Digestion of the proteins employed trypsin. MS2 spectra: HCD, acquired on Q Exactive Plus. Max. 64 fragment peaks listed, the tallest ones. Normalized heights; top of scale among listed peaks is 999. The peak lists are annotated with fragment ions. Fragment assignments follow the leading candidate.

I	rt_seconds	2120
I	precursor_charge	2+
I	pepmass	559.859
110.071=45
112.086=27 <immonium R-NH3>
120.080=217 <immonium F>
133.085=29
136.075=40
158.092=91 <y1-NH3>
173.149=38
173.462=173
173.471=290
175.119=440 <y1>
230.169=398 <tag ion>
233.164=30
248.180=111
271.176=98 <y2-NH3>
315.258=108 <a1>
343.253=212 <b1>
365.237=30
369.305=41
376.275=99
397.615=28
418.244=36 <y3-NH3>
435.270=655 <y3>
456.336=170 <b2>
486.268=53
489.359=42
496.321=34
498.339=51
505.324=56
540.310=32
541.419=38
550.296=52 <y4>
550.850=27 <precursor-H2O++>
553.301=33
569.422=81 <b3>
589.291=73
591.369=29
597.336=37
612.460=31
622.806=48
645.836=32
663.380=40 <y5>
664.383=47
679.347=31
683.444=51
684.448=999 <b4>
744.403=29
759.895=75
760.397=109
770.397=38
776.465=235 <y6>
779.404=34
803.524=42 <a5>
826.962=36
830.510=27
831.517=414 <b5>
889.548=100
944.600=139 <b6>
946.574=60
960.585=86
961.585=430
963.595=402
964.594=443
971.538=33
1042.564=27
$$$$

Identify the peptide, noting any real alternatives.
(+229.16)-ILLDFLR (very strong)

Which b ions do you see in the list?
b1, b2, b3, b4, b5 and b6.